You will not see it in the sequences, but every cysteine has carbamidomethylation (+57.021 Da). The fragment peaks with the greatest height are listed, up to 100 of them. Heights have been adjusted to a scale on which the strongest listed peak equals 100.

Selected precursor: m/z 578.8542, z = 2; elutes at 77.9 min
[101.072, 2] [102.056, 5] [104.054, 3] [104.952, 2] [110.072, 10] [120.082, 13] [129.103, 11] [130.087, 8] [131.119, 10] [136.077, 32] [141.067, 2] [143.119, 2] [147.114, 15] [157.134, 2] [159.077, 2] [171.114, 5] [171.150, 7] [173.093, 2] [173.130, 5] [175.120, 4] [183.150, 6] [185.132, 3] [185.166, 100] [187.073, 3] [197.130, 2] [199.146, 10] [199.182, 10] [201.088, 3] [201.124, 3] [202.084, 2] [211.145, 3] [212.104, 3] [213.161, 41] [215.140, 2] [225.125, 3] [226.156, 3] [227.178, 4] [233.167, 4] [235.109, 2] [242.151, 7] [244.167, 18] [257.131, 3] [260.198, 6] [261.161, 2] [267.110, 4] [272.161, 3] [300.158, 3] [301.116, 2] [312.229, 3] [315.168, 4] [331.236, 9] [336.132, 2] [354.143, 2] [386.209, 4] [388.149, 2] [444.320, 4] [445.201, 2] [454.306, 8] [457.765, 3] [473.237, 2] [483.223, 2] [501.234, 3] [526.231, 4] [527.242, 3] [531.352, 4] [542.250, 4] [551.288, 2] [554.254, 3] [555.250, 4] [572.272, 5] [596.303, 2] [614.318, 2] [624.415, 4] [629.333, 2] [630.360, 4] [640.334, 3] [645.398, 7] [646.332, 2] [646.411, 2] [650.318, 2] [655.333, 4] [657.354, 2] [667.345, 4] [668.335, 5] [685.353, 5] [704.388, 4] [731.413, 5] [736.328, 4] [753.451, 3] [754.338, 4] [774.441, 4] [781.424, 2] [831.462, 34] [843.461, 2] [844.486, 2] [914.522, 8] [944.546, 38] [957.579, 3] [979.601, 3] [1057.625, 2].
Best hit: VILGENSLAIK
Confidence: high
Calculated monoisotopic mass: 1155.6863 Da
Error: +6.5 ppm
Backbone bonds with an ion: 10 of 10
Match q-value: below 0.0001
Species: Candida albicans
Order not fixed by the main ion series: none
Labelled peaks: 147.114: y1+; 260.198: y2+; 331.236: y3+; 444.320: y4+; 531.352: y5+; 645.398: y6+; 774.441: y7+; 831.462: y8+; 944.546: y9+; 1057.625: y10+; 213.161: b2+; 129.103: y1-H2O+; 130.087: y1-NH3+; 185.166: a2+; 143.119: internal LG-CO; 159.077: internal GE-CO; 171.114: internal LG; 173.130: internal SL-CO; 187.073: internal GE; 199.182: internal IL-CO; 201.124: internal SL; 202.084: internal NS; 227.178: internal IL; 272.161: internal SLA; 300.158: internal LGE; 301.116: internal GEN; 315.168: internal NSL; 388.149: internal GENS; 102.056: imm. E

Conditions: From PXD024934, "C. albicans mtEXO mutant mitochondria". The sample was taken from Candida albicans. Conditions of this sample: material: isolated mitochondria; extract: FASP trypsin digest. Digestion was done with trypsin. Note that the data were acquired on LTQ Orbitrap Elite with HCD fragmentation.